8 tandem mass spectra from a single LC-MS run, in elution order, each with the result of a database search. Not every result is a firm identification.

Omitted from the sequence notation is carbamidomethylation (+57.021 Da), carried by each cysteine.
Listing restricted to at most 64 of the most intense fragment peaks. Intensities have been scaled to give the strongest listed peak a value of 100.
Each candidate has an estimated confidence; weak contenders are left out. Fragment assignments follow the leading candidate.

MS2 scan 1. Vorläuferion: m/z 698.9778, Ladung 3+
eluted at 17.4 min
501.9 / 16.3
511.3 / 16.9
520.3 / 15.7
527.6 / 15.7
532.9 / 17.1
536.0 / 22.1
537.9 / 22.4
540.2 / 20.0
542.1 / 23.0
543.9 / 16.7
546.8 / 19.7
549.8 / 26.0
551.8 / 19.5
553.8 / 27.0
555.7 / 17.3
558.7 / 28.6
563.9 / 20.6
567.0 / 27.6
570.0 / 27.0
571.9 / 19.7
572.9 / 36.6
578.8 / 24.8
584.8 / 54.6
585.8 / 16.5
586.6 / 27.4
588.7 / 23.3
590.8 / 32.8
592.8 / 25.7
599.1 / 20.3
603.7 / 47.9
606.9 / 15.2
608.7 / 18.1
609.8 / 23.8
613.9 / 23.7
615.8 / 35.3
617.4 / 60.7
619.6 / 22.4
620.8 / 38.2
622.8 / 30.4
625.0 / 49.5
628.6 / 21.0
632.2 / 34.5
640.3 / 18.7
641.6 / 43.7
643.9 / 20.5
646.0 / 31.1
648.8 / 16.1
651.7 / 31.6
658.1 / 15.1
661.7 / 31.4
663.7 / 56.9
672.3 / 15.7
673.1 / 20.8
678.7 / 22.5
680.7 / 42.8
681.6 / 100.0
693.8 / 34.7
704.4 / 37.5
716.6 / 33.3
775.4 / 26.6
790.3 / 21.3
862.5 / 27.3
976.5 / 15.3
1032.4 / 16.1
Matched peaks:
y5 617.4
y6 704.4
y19^3 622.8
y8 862.5
y7 775.4
y16^2 790.3
y12^2 640.3
b12 1032.4
y4 520.3
y9 976.5
Suggested sequence: GDGASKGDGASESNSASPAHHR
Est. probability: 0.90
Mods: none

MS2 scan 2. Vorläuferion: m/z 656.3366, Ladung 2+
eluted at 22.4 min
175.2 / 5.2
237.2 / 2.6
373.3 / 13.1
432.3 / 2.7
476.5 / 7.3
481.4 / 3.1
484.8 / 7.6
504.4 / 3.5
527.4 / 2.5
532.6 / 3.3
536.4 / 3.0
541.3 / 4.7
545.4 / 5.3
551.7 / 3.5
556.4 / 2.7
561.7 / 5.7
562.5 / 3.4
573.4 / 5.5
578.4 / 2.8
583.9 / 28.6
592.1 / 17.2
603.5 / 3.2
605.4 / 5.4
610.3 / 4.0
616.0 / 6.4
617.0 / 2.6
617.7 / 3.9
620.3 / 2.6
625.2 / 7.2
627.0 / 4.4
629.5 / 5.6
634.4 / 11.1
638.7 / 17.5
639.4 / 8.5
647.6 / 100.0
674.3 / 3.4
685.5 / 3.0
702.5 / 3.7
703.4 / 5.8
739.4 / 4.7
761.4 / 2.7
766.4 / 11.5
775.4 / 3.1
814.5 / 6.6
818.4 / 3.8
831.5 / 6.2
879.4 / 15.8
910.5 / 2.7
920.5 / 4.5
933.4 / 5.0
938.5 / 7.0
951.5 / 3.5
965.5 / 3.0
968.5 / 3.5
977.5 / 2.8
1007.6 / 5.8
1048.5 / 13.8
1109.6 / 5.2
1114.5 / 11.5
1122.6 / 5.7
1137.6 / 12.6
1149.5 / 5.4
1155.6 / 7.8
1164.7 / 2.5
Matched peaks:
prec-H2O^2 647.6
b5-H2O or y9^2 592.1
b9 1137.6
y6-NH3 814.5
y6 831.5
y4 573.4
y1 175.2
a9 1109.6
b6 739.4
b5 610.3
y5 702.5
y7-NH3 951.5
y7 968.5
b4 481.4
y4-NH3 556.4
y9-H2O 1164.7
Suggested sequence: ETLHEELRER
Est. probability: 0.98
Mods: none

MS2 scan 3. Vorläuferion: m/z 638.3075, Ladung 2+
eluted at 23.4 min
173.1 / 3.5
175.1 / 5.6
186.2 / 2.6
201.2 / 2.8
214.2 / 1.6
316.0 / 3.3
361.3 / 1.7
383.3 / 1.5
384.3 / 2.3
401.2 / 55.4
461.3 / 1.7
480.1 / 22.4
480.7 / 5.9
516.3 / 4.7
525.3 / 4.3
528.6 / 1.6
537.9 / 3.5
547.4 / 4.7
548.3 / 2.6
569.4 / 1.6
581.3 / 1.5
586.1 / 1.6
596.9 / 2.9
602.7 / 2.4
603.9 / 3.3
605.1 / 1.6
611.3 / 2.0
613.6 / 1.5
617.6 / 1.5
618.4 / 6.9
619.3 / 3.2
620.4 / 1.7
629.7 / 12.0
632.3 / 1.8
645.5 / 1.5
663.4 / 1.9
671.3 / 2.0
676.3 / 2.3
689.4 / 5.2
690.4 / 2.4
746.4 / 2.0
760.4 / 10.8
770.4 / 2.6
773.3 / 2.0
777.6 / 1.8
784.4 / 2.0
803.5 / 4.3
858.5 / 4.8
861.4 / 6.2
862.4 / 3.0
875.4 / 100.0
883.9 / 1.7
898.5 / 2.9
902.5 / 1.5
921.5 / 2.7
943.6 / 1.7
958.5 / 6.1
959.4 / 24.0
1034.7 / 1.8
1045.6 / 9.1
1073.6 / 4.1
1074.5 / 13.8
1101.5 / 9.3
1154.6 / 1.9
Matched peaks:
b7 875.4
y3 401.2
b6 760.4
b9 1101.5
y8-NH3 1045.6
y1 175.1
b7-NH3 858.5
y4 516.3
a9 1073.6
y7-NH3 898.5
a2 186.2
y6-NH3 770.4
y3-NH3 384.3
Suggested sequence: NVFQRDDPER
Est. probability: 0.99
Mods: none

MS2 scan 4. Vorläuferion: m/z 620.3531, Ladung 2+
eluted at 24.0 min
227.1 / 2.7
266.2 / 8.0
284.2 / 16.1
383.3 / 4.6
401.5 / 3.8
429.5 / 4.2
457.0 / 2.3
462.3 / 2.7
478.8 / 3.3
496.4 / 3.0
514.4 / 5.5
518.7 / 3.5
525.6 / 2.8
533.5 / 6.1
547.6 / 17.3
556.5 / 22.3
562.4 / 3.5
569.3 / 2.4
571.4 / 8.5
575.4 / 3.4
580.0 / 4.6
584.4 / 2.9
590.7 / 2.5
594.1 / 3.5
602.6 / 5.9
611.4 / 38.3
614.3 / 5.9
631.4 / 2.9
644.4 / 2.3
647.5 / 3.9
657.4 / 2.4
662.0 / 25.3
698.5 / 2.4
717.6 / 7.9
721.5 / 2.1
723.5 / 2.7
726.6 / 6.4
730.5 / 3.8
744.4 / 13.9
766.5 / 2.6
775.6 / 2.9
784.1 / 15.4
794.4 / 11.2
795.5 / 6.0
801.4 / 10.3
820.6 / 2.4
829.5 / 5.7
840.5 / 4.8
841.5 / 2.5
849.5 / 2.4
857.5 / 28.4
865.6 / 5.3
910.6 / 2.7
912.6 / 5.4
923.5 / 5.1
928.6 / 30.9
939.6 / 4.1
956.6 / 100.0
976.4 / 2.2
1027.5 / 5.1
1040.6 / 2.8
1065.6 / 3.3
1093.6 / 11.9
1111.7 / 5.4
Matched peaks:
b9 956.6
prec-H2O^2 611.4
a9 928.6
b8 857.5
b10^2 547.6
y2 284.2
b7 744.4
b10 1093.6
y2-H2O 266.2
b6-NH3 614.3
a8 829.5
b8-NH3 840.5
y3 383.3
b9-NH3 939.6
y4 496.4
b6 631.4
b8-NH3+i 841.5
Suggested sequence: RGVCGTILVHK
Est. probability: 0.98
Mods: only the fixed ones

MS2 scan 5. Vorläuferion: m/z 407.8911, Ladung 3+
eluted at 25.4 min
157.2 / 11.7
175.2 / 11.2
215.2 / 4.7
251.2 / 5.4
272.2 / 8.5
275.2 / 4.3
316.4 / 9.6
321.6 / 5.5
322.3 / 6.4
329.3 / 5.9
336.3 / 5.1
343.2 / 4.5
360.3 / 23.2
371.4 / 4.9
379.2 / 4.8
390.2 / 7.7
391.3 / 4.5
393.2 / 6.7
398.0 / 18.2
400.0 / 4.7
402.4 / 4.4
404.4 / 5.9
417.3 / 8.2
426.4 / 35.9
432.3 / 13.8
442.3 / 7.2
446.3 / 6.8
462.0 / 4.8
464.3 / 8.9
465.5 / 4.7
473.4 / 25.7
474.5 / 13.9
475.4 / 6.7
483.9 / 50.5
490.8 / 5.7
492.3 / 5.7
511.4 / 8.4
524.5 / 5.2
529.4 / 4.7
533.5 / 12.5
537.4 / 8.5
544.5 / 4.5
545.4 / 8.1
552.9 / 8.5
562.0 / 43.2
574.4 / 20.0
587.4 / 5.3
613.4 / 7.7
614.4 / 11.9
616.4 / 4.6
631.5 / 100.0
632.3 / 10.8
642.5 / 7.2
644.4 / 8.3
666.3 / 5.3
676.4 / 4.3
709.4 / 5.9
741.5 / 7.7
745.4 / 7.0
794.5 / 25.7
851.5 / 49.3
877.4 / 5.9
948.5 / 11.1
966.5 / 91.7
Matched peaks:
y9 966.5
y9^2 483.9
y11^2 562.0
y10^2 533.5
y5 614.4
b2 157.2
y1 175.2
b10 948.5
y11-H2O^2 552.9
b6 511.4
a4 329.3
Suggested sequence: VGVTGPPDPQVR
Est. probability: 0.80
Not ruled out: something else, probability 0.20

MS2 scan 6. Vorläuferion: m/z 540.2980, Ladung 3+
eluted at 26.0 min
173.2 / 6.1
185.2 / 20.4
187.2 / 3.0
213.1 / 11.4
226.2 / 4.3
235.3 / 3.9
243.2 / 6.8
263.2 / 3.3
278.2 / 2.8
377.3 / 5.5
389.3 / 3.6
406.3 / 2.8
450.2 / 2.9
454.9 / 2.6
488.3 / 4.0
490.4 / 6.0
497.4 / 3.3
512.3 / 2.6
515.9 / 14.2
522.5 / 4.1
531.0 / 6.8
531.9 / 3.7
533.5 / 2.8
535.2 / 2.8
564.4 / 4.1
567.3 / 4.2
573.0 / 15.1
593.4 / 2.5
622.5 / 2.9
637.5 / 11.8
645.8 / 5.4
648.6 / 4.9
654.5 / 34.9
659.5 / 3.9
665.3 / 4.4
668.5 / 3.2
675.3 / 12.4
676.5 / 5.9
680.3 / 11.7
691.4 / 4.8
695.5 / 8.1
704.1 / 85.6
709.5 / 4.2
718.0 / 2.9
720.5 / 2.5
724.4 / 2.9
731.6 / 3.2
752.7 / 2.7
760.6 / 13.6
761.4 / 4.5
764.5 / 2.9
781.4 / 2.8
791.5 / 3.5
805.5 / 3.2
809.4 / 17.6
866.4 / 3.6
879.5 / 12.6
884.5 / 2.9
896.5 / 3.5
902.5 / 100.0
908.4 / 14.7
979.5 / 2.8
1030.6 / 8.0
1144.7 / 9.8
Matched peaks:
y8 902.5
y12^2 704.1
y11^2 654.5
a2 185.2
y10^2 573.0
y9^2 515.9
y13^2 760.6
b2 213.1
y10 1144.7
y9 1030.6
y4 490.4
y3 377.3
y7 805.5
y8-H2O 884.5
Suggested sequence: VIVYNKPEGEITTR
Est. probability: 0.99
Mods: none

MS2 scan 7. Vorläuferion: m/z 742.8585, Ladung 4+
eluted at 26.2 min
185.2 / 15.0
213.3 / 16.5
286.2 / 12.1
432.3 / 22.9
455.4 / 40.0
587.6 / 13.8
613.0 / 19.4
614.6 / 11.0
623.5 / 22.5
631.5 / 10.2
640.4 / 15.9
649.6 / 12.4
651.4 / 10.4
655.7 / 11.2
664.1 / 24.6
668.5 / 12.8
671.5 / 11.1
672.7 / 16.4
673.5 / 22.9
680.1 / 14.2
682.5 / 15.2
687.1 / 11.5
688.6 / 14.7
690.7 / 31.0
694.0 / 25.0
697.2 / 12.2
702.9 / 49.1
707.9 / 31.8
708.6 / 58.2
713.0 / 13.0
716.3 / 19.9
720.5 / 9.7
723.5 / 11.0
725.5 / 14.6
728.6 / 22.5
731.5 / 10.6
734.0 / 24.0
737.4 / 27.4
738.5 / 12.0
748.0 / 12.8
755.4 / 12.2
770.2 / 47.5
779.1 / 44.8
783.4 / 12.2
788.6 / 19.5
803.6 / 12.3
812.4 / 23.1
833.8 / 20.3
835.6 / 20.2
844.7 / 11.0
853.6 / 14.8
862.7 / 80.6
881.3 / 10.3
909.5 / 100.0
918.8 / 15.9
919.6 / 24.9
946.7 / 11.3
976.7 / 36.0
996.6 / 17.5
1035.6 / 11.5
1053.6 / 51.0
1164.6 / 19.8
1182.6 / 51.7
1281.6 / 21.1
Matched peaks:
y9 909.5
y12 1182.6
y11 1053.6
b15-H2O^2 779.1
y9^2 455.4
b14^2 or y7-H2O 737.4
b13^2 694.0
y27^3 919.6
y8 812.4
y4 432.3
b14-H2O^2 728.6
y13 1281.6
b16-H2O^2 835.6
y10 996.6
b2 213.3
y6 640.4
a2 185.2
y7 755.4
y11-H2O 1035.6
b16^2 844.7
Suggested sequence: IVVM(ox)QGGYHGAQESTLVEGSPGDAHPSTK
Est. probability: 0.90
Mods: oxidation on M4

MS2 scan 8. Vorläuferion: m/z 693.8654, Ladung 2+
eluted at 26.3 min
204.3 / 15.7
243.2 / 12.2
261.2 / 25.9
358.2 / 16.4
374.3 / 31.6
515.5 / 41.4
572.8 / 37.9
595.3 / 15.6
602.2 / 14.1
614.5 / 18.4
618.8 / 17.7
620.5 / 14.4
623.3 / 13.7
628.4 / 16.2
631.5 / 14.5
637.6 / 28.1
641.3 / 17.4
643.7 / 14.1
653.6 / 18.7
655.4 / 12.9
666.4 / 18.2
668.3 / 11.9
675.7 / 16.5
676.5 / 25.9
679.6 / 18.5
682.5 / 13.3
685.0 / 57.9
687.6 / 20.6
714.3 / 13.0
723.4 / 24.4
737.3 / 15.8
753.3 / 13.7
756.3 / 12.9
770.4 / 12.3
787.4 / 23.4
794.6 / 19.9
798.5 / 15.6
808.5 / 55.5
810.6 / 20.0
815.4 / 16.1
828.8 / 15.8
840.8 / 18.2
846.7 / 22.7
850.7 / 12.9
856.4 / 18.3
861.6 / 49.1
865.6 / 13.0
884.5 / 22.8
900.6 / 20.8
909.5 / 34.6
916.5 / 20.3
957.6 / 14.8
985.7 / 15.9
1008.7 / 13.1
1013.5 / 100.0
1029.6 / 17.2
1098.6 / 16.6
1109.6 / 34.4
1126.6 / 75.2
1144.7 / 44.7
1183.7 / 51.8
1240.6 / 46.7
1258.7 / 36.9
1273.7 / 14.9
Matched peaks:
b9 1013.5
b10 1126.6
prec-H2O^2 685.0
b11 1183.7
b12 1240.6
y11 1144.7
y10^2 515.5
y11^2 572.8
y4 374.3
y12^2 637.6
y3 261.2
y8 787.4
b8 884.5
y9 916.5
y10 1029.6
a10 1098.6
b3 358.2
y2 204.3
y12 1273.7
y7 631.5
b6 756.3
y8-NH3 770.4
b2 243.2
Suggested sequence: LEDLERGAELGGK
Est. probability: 0.99
Mods: none

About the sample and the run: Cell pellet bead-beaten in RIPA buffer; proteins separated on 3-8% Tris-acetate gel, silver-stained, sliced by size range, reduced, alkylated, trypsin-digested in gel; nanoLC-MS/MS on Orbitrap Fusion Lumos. Sample conditions: run type: fraction series; organism: Candidatus Nanohaloarchaeum antarcticus with Halorubrum lacusprofundi (enrichment co-culture); material: cells (whole cell protein extract); extract: SDS-PAGE gel slice, in-gel trypsin digest; fraction: gel slice below 52 kDa. Proteins were cut into peptides with trypsin. MS used: Orbitrap Fusion Lumos. Fragment m/z values are accurate only to about 0.5.